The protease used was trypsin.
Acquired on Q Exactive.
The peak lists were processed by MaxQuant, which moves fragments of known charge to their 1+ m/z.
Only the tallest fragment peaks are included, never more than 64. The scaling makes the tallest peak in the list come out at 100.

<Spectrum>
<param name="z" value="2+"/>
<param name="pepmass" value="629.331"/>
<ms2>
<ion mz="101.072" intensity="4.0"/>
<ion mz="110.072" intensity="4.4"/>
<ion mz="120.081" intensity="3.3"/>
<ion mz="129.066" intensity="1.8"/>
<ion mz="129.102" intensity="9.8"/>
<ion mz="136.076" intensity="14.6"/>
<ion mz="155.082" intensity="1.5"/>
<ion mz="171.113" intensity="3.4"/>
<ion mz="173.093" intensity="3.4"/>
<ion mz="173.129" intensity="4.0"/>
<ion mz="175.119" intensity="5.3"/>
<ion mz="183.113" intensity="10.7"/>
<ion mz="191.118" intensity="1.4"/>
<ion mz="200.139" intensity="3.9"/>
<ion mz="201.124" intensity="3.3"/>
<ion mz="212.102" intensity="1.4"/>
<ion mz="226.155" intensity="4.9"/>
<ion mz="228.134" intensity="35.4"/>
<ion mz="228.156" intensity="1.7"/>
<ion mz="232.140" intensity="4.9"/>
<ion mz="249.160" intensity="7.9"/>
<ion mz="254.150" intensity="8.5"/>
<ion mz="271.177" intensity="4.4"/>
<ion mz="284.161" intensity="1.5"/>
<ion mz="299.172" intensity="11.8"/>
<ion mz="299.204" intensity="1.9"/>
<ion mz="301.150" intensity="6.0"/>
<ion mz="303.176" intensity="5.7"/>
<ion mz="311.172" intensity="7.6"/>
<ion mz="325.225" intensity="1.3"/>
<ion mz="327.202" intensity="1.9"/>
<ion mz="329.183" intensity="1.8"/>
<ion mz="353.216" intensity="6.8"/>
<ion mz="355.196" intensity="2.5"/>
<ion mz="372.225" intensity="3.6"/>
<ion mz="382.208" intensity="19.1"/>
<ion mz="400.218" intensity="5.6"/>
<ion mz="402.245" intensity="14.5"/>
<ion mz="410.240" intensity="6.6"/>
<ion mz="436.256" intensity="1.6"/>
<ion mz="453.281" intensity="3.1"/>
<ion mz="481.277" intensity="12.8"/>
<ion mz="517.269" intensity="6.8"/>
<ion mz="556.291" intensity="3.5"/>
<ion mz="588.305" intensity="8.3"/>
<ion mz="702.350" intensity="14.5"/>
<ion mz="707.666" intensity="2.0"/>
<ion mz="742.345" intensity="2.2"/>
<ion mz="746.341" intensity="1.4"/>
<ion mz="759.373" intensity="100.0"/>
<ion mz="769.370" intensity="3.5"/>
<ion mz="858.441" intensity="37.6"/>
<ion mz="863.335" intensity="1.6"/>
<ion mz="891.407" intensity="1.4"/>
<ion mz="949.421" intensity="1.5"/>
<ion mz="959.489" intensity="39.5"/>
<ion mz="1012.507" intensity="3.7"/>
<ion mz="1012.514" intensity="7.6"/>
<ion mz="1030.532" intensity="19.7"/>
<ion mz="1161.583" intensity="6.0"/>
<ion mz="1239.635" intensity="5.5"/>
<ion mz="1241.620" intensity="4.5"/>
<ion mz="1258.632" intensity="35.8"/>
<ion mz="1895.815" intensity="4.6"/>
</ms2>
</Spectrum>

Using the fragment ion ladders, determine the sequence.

Taking the precursor at m/z 629.331 with its charge of 2+, we get a neutral mass of 1256.647 Da.

Series: y; read from: C-terminus; start: water plus a proton (19.018):
y1 175.119: +156.101 = R
y2 232.140: +57.021 = G
y3 303.176: +71.036 = A
y4 402.245: +99.069 = V
y5 517.269: +115.024 = D
y6 588.305: +71.036 = A
y7 702.350: +114.045 = N
y8 759.373: +57.023 = G
y9 858.441: +99.068 = V
y10 959.489: +101.048 = T
y11 1030.532: +71.043 = A
Between the last y ion and the whole peptide (MH+): 227.12 = perhaps A + R, or L/I + N, or Q + V (order unknown)

Starting from a proton (1.007), the b series reads from the N-terminus:
b 129.066: +128.059 = perhaps Q, or A + G (order unknown)
b 228.134: +99.068 = V
b 299.172: +71.038 = A
b 400.218: +101.046 = T

Together the steps give (128.059 Da)VATVGNADVAGR, with each open stretch written as its mass.

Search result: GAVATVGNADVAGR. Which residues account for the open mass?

128.059: GA, 128.059 by calculation
Whole peptide: calculated 1256.647 Da, measured 1256.647.

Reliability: 99%
Peak annotations: 101.072: a2; 129.066: b2; 155.082: int. AT-H2O; 171.113: int. AV; 173.093: int. AT; 173.129: int. TV-CO; 175.119: y1; 183.113: int. TV-H2O; 200.139: a3; 201.124: int. TV; 228.134: b3; 232.140: y2; 271.177: a4; 299.172: b4; 303.176: y3; 329.183: int. ATVG; 372.225: a5; 382.208: b5-H2O; 400.218: b5; 402.245: y4; 481.277: b6-H2O; 517.269: y5; 556.291: y12-H2O++; 588.305: y6; 702.350: y7; 742.345: y8-NH3; 759.373: y8; 858.441: y9; 959.489: y10; 1012.514: y11-H2O; 1030.532: y11